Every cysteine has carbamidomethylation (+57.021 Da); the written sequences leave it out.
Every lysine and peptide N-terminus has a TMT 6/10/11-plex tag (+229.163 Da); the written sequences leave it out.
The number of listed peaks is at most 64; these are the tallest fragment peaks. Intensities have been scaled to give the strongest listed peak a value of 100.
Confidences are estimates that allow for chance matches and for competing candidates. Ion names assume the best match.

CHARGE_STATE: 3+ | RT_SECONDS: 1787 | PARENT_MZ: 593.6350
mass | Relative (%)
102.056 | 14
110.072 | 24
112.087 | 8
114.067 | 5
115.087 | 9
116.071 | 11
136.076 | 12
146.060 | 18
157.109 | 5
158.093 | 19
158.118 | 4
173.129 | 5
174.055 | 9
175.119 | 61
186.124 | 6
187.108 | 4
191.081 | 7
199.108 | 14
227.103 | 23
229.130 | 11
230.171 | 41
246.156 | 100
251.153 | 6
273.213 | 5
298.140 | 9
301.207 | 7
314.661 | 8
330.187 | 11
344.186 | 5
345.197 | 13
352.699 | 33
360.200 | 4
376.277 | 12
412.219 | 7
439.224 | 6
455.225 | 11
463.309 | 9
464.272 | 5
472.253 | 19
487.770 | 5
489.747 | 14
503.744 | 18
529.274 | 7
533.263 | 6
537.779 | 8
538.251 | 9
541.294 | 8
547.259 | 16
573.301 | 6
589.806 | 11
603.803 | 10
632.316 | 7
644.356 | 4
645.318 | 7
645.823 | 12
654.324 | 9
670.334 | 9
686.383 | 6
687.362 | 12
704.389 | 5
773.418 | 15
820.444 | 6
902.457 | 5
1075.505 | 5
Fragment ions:
* 246.156 = y2
* 175.119 = y1
* 230.171 = intact tag
* 227.103 = PE internal
* 158.093 = y1-NH3
* 472.253 = y4
* 503.744 = b6++
* 547.259 = b7++
* 773.418 = y7
* 102.056 = E immonium
* 199.108 = TP internal
* 345.197 = b1
* 687.362 = b4
* 229.130 = y2-NH3
* 455.225 = y4-NH3
* 603.803 = b8++
* 298.140 = PEA internal
* 654.324 = b9++
* 670.334 = b4-NH3
* 538.251 = b7-H2O++
* 541.294 = b3-NH3
* 112.087 = R-NH3 immonium
* 645.318 = b9-H2O++
* 251.153 = b2++
* 573.301 = y5
* 439.224 = b5++
* 686.383 = y6
* 902.457 = y8
* 344.186 = b4++
* 157.109 = y1-H2O
* 1075.505 = b7-H2O
Candidate peptides:
1. DRGEW(+3.99)ESLTPEAR [0.90]
Modified residues: oxidation to kynurenine on W5
Error: +1.9 ppm
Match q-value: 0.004
Protein: Ubiquitin conjugation factor E4 A (Ube4a, E9Q735)
Residues whose order the peaks leave open: G3-E4, P10-E11

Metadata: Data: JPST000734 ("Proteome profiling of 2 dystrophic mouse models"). Material from Mus musculus was analysed. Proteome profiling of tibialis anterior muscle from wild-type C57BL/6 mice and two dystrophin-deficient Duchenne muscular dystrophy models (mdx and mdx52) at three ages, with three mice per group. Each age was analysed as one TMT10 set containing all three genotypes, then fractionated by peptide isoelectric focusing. Sample details: strain: C57BL/6 background; material: tibialis anterior muscle; health: mixed: healthy and Duchenne muscular dystrophy models; time: 80 weeks of age; multiplexed genotypes: wild type, mdx, mdx52 (3 mice each); fraction: IEF fraction 38. Proteins were proteolysed with trypsin. Instrument: Q Exactive (fragmentation by HCD).